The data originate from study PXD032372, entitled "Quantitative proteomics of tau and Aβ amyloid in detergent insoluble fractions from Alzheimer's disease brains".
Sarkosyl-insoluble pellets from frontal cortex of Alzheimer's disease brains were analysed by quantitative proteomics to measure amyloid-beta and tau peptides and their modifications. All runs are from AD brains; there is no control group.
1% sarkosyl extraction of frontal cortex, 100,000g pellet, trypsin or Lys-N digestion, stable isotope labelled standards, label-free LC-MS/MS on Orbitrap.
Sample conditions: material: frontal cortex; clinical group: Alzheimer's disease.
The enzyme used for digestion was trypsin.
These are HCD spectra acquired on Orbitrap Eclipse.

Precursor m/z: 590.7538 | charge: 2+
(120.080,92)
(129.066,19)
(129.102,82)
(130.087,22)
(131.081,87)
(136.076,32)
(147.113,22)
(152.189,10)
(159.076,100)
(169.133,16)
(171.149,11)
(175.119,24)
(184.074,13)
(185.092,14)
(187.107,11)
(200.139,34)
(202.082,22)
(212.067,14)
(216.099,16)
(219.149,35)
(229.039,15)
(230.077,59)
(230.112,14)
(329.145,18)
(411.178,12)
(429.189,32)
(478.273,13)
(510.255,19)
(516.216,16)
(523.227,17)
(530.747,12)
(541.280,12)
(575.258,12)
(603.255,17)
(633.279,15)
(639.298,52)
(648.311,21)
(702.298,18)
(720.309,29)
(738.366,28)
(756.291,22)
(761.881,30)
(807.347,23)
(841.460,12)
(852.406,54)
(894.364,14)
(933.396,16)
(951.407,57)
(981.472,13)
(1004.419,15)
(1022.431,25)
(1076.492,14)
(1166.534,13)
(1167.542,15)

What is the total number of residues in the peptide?
The peptide is 12 residues long.

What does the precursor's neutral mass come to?
(m/z − 1.00728) × 2 = 1179.493 Da.

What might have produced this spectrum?
SAAGSSSGFHSW (prob. 99%)

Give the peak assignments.
159.076 b2+; 120.080 imm. F; 131.081 a2+; 951.407 y9+; 429.189 y3+; 720.309 y6+; 1022.431 y10+; 807.347 y7+; 702.298 y6-H2O+; 933.396 y9-H2O+; 216.099 int AGS; 633.279 y5+; 1004.419 y10-H2O+; 894.364 y8+; 230.112 b3+; 411.178 y3-H2O+

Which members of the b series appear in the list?
b2 and b3.

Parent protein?
Neurofilament heavy polypeptide (NEFH, P12036), residues 39 to 50.